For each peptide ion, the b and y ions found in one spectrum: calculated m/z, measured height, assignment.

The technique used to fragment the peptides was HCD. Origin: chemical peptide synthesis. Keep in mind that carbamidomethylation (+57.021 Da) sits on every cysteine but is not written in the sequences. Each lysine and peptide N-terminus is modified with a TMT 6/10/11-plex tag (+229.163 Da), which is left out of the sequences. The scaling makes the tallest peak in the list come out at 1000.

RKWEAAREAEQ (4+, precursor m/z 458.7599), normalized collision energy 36
147.08 533 = y1
193.64 44 = b1++
248.51 56 = b2+++
310.54 44 = b3+++
353.56 311 = b4+++
372.27 44 = b2++
377.23 33 = b5+++
400.91 67 = b6+++
452.95 122 = b7+++
495.96 189 = b8+++
519.64 267 = b9+++
529.83 78 = b4++
562.65 1000 = b10+++
600.87 56 = b6++
703.34 44 = y6
774.37 122 = y7
903.42 33 = y8

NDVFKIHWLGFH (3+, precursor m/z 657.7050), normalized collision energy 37
156.08 1000 = y1
303.15 140 = y2
344.21 40 = b1
360.17 190 = y3
459.24 200 = b2
473.25 110 = y4
531.82 330 = b5++
558.31 60 = b3
588.36 470 = b6++
656.89 830 = b7++
659.33 60 = y5
705.38 30 = b4
749.93 190 = b8++
756.94 30 = y10++
796.39 30 = y6
806.47 120 = b9++
834.98 200 = b10++
908.52 110 = b11++
1062.63 20 = b5
1175.72 20 = b6

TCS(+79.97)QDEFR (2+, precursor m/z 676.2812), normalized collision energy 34
175.12 420 = y1
322.19 1000 = y2
331.22 180 = b1
451.23 680 = y3
491.25 110 = b2
566.26 60 = y4
694.32 170 = y5
901.33 90 = b5
1030.38 90 = b6
1177.44 20 = b7

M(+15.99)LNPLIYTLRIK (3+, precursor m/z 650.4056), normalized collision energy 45
245.18 184 = y2++
323.23 53 = y3++
376.28 1000 = y1
377.21 211 = b1
379.78 184 = y4++
489.36 763 = y2
490.29 105 = b2
511.83 79 = y6++
568.37 53 = y7++
604.33 605 = b3
624.92 53 = y8++
645.46 79 = y3
673.44 658 = y9++
730.46 237 = y10++
787.01 132 = y11++
814.47 158 = b5
859.59 211 = y5
927.55 26 = b6
1022.66 605 = y6
1135.74 447 = y7
1248.82 184 = y8
1345.88 579 = y9
1459.92 79 = y10
1573.00 184 = y11

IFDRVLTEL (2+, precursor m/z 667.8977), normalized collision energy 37
132.10 83 = y1
343.25 583 = b1
362.19 83 = y3
381.23 750 = b4++
430.76 167 = b5++
487.31 250 = b6++
490.32 250 = b2
496.77 83 = y8++
537.83 333 = b7++
602.35 1000 = b8++
605.35 917 = b3
730.45 833 = y6
845.47 83 = y7
992.54 583 = y8

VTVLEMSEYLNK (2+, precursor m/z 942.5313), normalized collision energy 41
329.24 770 = b1
376.28 450 = y1
430.29 1000 = b2
490.32 450 = y2
529.35 730 = b3
603.40 260 = y3
642.44 480 = b4
766.47 210 = y4
771.48 640 = b5
895.51 70 = y5
902.52 190 = b6
982.54 140 = y6
989.55 140 = b7
1113.58 90 = y7
1118.60 160 = b8
1242.62 70 = y8
1281.66 60 = b9
1355.71 50 = y9
1394.74 20 = b10
1454.78 20 = y10
1555.82 20 = y11

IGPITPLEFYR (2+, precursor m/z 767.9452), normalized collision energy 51
175.12 930 = y1
338.18 150 = y2
343.25 660 = b1
400.28 1000 = b2
485.25 250 = y3
497.33 130 = b3
610.41 450 = b4
614.29 50 = y4
711.46 320 = b5
727.38 30 = y5
824.43 130 = y6
921.60 20 = b7
925.48 10 = y7
1038.56 10 = y8
1135.61 10 = y9
1192.64 20 = y10

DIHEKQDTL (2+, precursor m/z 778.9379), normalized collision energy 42
345.20 1000 = b1
458.28 450 = b2
541.32 130 = b5++
550.30 60 = y7++
595.34 320 = b3
605.35 80 = b6++
662.87 450 = b7++
724.38 300 = b4
833.49 190 = y5
962.54 170 = y6
1099.59 180 = y7

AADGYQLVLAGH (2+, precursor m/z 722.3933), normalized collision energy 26
156.08 1000 = y1
213.10 890 = y2
284.14 700 = y3
301.21 40 = b1
372.24 20 = b2
397.22 620 = y4
487.27 270 = b3
496.29 130 = y5
544.29 40 = b4
609.37 60 = y6
707.36 100 = b5
737.43 10 = y7
835.41 330 = b6
948.50 440 = b7
957.52 120 = y9
1047.57 790 = b8
1143.58 30 = y11
1160.65 580 = b9
1231.69 640 = b10
1288.71 680 = b11